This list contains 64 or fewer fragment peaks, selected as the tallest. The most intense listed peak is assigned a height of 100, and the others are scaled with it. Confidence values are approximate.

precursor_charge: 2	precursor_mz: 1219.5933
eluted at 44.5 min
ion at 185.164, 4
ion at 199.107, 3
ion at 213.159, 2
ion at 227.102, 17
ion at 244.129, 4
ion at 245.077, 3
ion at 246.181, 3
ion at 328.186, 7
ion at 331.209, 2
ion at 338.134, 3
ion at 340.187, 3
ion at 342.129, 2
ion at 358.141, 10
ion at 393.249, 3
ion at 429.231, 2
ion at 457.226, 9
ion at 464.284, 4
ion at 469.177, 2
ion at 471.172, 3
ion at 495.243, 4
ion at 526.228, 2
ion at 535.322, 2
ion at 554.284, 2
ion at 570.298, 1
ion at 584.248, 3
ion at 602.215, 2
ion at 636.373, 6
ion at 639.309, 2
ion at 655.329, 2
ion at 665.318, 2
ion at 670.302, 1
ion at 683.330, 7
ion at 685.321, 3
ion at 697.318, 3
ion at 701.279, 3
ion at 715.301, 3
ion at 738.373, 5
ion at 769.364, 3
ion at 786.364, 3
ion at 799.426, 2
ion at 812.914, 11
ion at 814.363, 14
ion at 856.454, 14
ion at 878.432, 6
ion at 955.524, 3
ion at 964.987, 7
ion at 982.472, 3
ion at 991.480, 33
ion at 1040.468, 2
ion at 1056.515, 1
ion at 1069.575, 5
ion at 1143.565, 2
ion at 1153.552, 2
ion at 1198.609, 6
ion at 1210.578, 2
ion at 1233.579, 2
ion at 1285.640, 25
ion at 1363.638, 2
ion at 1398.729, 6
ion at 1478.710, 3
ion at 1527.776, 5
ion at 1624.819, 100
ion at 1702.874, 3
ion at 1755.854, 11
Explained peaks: y2 (246.181), y3 (393.249), y4 (464.284), y5 (535.322), y6 (636.373), y7 (799.426), y8 (856.454), y9 (955.524), y10 (1069.575), y11 (1198.609), y12 (1285.640), y13 (1398.729), y14 (1527.776), y15 (1624.819), y15 2+ (812.914), y16 (1755.854), y16 2+ (878.432), y18 2+ (991.480), b2 (213.159), b3 (328.186), b4 (457.226), b5 (554.284), b6 (683.330), b7 (814.363), b9 (1040.468), b10 (1153.552), y18-H2O 2+ (982.472), b6-H2O (665.318), a2 (185.164), a4 (429.231), a6 (655.329), a7 (786.364), p-H2O 2+ (1210.578), EP-CO internal (199.107), EP internal (227.102), TAA internal (244.129), DE internal (245.077), PEI internal (340.187), DEP internal (342.129), PEM internal (358.141), DEPE internal (471.172), PEISEN internal (670.302), PEMPEI internal (697.318)
Interpretation: VLDEPEMPEISENVGYTAAFVK
Confidence: very strong
Modified residues: none
Molecular formula: C109H168N24O37S
Calculated mass: 2437.1723 Da
Error: -0.1 ppm
Bonds covered: 19 of 21
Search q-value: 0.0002
Measured neutral mass: 2437.172 Da
Order not fixed by the main ion series: V1-L2, V21-K22

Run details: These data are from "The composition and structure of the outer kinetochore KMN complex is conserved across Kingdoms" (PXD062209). The sample analysed here came from Arabidopsis thaliana. Arabidopsis cell cultures expressing GSrhino-tagged baits; GSrhino affinity pull-down, on-bead tryptic digestion; LC-MS/MS on Q Exactive; NSAF-based filtering against a control AP-MS dataset. The sample: material: cell suspension culture; extract: GSrhino affinity purification, on-bead digest. Proteins were digested with trypsin. The instrument in this experiment was Q Exactive.